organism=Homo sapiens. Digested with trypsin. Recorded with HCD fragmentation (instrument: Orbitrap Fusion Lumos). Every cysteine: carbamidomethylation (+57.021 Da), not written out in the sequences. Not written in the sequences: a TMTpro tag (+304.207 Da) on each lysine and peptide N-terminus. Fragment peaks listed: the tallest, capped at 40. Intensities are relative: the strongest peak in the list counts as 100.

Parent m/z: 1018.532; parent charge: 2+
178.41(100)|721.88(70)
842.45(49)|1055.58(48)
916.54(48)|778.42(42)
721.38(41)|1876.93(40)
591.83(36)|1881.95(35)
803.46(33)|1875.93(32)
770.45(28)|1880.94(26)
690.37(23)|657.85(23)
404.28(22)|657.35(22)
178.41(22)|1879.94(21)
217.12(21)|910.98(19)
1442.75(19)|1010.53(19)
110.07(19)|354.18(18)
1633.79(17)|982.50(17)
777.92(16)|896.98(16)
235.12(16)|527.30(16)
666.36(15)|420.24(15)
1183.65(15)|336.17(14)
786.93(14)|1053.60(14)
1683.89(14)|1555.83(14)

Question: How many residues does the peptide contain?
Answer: The peptide has 15 residues.

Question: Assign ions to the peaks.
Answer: 217.12: y2, 354.18: y3, 420.24: b1, 690.37: b4, 803.46: b5, 916.54: b6, 1053.60: b7, 527.30: b7²⁺, 591.83: b8²⁺, 657.35: b9²⁺, 721.38: b10²⁺, 777.92: b11²⁺, 336.17: y3-H2O, 110.07: imm. H, 657.85: b9²⁺ iso1, 721.88: b10²⁺ iso1

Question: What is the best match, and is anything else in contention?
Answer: DGNVLLHEMQIQHPT, 0.99

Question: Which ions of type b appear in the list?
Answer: b1, b4, b5, b6, b7, b8, b9, b10 and b11.

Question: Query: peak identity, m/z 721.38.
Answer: The identity of the m/z 721.38 peak is b10²⁺: the first 10 residues (DGNVLLHEMQ), charge 2+.